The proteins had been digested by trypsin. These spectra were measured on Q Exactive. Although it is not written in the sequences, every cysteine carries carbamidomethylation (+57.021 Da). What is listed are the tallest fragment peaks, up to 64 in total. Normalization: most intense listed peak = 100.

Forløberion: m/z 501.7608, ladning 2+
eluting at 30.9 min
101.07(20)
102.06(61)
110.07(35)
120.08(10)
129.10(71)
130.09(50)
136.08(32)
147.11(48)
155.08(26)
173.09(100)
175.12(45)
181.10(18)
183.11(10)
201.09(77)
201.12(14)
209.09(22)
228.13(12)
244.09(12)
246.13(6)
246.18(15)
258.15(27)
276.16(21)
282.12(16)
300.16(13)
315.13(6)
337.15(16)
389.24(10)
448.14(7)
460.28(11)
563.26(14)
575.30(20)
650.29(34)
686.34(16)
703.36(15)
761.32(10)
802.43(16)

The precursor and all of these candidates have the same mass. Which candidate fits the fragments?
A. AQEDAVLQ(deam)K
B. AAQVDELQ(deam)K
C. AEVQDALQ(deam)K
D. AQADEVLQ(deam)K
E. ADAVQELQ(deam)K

Best fit: C

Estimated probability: 99%
Marked peaks: 173.09 = a2, 201.09 = b2, 129.10 = y1-H2O, 102.06 = imm(E), 130.09 = y1-NH3, 147.11 = y1, 258.15 = y2-H2O, 276.16 = y2, 101.07 = imm(Q), 575.30 = y5, 686.34 = y6-NH3, 802.43 = y7, 703.36 = y6, 300.16 = b3, 228.13 = internal-VQ, 244.09 = internal-QD, 460.28 = y4, 389.24 = y3, 315.13 = internal-QDA